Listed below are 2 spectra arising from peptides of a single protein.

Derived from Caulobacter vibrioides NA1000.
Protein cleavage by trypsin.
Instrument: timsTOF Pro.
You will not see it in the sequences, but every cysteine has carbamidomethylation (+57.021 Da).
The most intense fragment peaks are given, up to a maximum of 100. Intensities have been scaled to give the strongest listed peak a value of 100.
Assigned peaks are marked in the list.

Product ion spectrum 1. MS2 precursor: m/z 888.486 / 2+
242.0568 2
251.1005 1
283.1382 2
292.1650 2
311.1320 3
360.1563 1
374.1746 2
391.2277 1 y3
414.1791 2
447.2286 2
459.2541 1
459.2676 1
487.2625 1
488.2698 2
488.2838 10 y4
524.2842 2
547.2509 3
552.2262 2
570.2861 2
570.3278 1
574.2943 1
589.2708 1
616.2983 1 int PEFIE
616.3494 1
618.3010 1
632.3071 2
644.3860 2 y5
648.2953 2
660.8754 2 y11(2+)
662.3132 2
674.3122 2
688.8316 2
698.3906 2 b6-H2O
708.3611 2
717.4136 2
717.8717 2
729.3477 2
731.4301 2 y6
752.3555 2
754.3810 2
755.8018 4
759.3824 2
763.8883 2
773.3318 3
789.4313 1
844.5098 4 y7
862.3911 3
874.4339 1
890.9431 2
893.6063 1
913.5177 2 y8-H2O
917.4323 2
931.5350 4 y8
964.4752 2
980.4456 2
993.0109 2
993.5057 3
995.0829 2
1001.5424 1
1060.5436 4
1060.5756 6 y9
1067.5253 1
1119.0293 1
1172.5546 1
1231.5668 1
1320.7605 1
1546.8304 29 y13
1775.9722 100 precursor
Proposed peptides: {"TKPEFIESLSRPPFK": 0.99}

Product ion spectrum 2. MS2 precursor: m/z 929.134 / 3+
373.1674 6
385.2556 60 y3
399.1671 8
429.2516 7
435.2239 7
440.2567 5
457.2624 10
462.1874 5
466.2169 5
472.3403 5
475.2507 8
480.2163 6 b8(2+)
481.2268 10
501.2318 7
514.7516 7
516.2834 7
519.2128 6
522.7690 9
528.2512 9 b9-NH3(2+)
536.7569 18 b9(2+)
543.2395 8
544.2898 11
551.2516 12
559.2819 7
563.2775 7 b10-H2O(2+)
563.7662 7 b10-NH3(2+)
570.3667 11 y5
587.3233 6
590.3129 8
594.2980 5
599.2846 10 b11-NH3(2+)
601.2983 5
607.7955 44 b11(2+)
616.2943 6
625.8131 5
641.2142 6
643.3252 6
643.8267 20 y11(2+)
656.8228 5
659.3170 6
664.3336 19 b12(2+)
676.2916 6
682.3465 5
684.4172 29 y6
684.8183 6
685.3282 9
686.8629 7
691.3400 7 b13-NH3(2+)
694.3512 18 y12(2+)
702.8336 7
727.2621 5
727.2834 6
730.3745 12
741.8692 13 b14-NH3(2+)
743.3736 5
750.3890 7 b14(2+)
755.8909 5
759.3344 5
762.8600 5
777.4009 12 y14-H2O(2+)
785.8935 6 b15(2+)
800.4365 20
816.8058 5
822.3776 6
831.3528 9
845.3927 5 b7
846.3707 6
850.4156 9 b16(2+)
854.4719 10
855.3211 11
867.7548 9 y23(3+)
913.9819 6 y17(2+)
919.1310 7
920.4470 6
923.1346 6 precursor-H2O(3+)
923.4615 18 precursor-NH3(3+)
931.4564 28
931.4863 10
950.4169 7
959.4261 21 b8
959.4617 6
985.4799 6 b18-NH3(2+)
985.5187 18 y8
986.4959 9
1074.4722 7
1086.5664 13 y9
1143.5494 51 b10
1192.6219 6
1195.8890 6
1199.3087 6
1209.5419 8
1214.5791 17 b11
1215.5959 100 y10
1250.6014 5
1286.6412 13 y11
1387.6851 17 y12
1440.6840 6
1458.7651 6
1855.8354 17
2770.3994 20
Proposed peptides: {"IADRMEENLAALATAETWDNGKPIR": 0.99}

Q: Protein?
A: Aldehyde dehydrogenase (CCNA_03695, A0A0H3CCV8).

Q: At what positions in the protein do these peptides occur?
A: TKPEFIESLSRPPFK (2-16), IADRMEENLAALATAETWDNGKPIR (87-111).

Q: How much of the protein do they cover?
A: Out of 506 residues, 40; that is 8%.